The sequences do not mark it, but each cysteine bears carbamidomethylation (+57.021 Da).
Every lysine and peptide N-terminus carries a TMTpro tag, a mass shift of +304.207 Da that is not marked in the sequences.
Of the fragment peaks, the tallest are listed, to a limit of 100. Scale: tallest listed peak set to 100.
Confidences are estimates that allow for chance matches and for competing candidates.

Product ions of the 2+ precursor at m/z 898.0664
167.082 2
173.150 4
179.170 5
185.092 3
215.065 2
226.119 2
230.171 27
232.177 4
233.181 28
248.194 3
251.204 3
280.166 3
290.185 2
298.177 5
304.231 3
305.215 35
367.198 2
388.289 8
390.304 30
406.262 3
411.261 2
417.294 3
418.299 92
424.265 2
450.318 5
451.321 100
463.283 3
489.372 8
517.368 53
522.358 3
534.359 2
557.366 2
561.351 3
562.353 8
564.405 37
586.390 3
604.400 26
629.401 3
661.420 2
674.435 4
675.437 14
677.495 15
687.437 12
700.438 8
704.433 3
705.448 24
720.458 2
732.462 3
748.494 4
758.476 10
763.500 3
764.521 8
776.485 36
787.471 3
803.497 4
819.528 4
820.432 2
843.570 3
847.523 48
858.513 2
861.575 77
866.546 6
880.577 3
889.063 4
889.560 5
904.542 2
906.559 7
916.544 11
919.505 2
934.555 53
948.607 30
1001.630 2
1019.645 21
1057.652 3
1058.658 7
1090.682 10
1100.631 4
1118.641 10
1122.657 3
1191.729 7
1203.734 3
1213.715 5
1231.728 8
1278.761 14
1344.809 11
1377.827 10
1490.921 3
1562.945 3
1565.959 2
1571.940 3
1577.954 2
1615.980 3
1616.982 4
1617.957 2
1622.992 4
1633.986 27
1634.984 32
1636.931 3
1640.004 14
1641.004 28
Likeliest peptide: LVSTAASPSLIK, near certain
Modified residues: only the fixed ones
Chemical formula: C69[13C]14H145N15[15N]4O23
Monoisotopic mass: 1794.1112 Da
Error: +3.9 ppm
Matched intensity: 72%
Cleavages seen: 11 of 11
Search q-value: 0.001
Taxon: Homo sapiens
Observed mass: 1794.118 Da
Termini: one end was not made by the enzyme
Order taken from the database: none
Peak annotations: y1+ at 451.321, y2+ at 564.405, y3+ at 677.495, y4+ at 764.521, y5+ at 861.575, y6+ at 948.607, y7+ at 1019.645, y8+ at 1090.682, y9+ at 1191.729, y10+ at 1278.761, y11+ at 1377.827, b1+ at 418.299, b2+ at 517.368, b3+ at 604.400, b4+ at 705.448, b5+ at 776.485, b6+ at 847.523, b7+ at 934.555, b9+ at 1118.641, b10+ at 1231.728, b11+ at 1344.809, y5-H2O+ at 843.570, y7-H2O+ at 1001.630, b3-H2O+ at 586.390, b4-H2O+ at 687.437, b5-H2O+ at 758.476, b7-H2O+ at 916.544, b9-H2O+ at 1100.631, b10-H2O+ at 1213.715, a1+ at 390.304, a2+ at 489.372, a5+ at 748.494, a6+ at 819.528, a7+ at 906.559, a10+ at 1203.734, prec-H2O++ at 889.063, prec-NH3++ at 889.560, int(SP-H2O) at 167.082, int(SP) at 185.092, int(PSL-H2O) at 280.166, int(PSL) at 298.177, int(PSLI) at 411.261, tag ion at 305.215

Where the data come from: The analysed material came from Homo sapiens. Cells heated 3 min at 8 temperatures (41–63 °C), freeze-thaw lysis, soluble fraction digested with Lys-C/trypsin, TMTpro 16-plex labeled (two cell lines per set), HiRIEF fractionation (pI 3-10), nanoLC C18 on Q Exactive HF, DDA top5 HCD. The protein sample was treated with trypsin for digestion. The instrument in this experiment was Q Exactive HF; ions were fragmented by HCD.